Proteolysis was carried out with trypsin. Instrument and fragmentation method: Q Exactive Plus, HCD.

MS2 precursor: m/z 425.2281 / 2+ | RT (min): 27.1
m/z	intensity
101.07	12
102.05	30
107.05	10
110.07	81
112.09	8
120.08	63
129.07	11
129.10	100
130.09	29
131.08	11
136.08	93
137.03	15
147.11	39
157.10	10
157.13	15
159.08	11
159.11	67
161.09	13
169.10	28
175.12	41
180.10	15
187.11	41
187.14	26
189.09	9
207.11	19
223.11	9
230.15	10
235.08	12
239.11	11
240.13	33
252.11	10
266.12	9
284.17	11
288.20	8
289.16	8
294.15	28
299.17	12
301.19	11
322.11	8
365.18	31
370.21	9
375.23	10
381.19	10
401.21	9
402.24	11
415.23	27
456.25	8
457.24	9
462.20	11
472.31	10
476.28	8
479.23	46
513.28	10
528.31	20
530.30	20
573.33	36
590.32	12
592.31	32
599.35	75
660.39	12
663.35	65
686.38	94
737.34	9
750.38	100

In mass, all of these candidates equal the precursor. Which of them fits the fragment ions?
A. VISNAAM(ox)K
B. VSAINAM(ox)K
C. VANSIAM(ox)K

Candidate B. b and y ion matches: 4 for A, 8 for B and 4 for C.

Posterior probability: 0.99
Fragment annotation:
- 129.10: y1-H2O
- 130.09: y1-NH3
- 147.11: y1
- 159.11: a2
- 169.10: b2-H2O
- 187.11: b2
- 230.15: a3
- 240.13: b3-H2O
- 294.15: y2
- 299.17: internal AIN
- 301.19: y3-CH4SO
- 365.18: y3
- 370.21: internal AINA
- 415.23: y4-CH4SO
- 462.20: y4-NH3
- 479.23: y4
- 528.31: y5-CH4SO
- 592.31: y5
- 599.35: y6-CH4SO
- 663.35: y6
- 686.38: y7-CH4SO
- 750.38: y7